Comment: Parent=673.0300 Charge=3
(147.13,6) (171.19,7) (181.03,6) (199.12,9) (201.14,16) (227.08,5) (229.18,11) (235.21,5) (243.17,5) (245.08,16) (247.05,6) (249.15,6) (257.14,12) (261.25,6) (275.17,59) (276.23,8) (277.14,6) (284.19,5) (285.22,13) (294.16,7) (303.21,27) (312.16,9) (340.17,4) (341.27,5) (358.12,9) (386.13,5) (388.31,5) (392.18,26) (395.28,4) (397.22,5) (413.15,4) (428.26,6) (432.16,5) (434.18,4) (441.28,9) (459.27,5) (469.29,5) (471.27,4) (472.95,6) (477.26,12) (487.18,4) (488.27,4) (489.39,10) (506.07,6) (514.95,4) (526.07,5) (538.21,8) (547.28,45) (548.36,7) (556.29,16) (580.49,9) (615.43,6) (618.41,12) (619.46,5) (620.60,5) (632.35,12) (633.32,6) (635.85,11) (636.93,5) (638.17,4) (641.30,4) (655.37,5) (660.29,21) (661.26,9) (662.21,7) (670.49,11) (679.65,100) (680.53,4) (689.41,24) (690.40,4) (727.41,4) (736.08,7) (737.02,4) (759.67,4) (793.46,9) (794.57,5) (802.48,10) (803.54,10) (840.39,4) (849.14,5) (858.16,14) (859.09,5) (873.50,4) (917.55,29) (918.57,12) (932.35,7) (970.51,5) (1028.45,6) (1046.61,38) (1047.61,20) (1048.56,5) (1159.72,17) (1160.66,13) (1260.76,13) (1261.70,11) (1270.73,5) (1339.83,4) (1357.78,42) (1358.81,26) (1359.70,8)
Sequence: [Acetyl]-IFEDIPTLEDLAETLKK
Certainty: 85%
Next best: nothing close
PTMs: acetylation on the N-terminus | Formula: C92H149N19O31 | Precursor error: +0.7 ppm | Bonds covered: 14 of 16 | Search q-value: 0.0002 | Order not fixed by the main ion series: I1-F2, L15-K16
Annotated peaks:
| m/z | ion |
|---|---|
| 147.13 | y1 |
| 388.31 | y3 |
| 489.39 | y4 |
| 618.41 | y5 |
| 689.41 | y6 |
| 802.48 | y7 |
| 917.55 | y8 |
| 459.27 | y8(2+) |
| 1046.61 | y9 |
| 1159.72 | y10 |
| 580.49 | y10(2+) |
| 1260.76 | y11 |
| 1357.78 | y12 |
| 679.65 | y12(2+) |
| 736.08 | y13(2+) |
| 793.46 | y14(2+) |
| 858.16 | y15(2+) |
| 303.21 | b2 |
| 432.16 | b3 |
| 547.28 | b4 |
| 660.29 | b5 |
| 257.14 | y2-18 |
| 670.49 | y12-18(2+) |
| 285.22 | b2-18 |
| 840.39 | b7-18 |
| 477.26 | b8-18(2+) |
| 632.35 | a5 |
| 275.17 | y2 or a2 |
| 548.36 | b4 isotope |
| 619.46 | y5 isotope |
| 661.26 | b5 isotope |
| 690.40 | y6 isotope |
| 918.57 | y8 isotope |
| 1047.61 | y9 isotope |
| 1160.66 | y10 isotope |
| 1261.70 | y11 isotope |
| 1358.81 | y12 isotope |

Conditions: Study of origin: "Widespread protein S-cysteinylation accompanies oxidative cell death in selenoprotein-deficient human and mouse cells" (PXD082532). Organisms in this study: Homo sapiens and Mus musculus. Recorded for this sample: extract: in-gel tryptic digest. Enzyme used for proteolysis: trypsin. MS/MS on Orbitrap Fusion Lumos, fragmentation by HCD. MS2 resolution: low (0.5 m/z tolerance).